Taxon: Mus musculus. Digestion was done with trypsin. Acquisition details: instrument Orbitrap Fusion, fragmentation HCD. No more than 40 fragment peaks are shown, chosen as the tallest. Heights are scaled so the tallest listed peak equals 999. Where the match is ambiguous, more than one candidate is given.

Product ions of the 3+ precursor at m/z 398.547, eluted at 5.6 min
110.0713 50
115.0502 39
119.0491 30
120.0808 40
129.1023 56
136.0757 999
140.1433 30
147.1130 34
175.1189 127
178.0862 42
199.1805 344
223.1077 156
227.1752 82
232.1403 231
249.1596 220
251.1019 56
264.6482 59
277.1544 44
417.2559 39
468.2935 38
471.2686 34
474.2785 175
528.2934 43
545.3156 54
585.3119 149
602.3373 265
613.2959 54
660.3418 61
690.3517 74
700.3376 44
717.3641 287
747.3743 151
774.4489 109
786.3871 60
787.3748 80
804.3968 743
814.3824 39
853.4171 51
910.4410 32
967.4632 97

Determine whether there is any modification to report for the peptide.
Yes. Modification(s): a diglycine remnant of ubiquitin on K7.

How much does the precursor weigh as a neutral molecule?
The expression (m/z − 1.00728) × 3 evaluates to 1192.619 Da.

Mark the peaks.
175.1189 y1
232.1403 y2
474.2785 y3
602.3373 y4
717.3641 y5
804.3968 y6
967.4632 y7
227.1752 b2
585.3119 y4-NH3
700.3376 y5-NH3
786.3871 y6-H2O
787.3748 y6-NH3
199.1805 a2
223.1077 internal YS-CO
249.1596 internal LY-CO
251.1019 internal YS
277.1544 internal LY
136.0757 imm(Y)

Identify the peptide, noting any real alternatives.
- ILYSDQK[GG]GR 0.99

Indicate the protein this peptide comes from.
Urocanate hydratase (Uroc1, Q8VC12), residues 511 to 519.

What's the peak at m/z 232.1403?
m/z 232.1403 corresponds to y2, i.e. the last 2 residues (GR), charge 1+.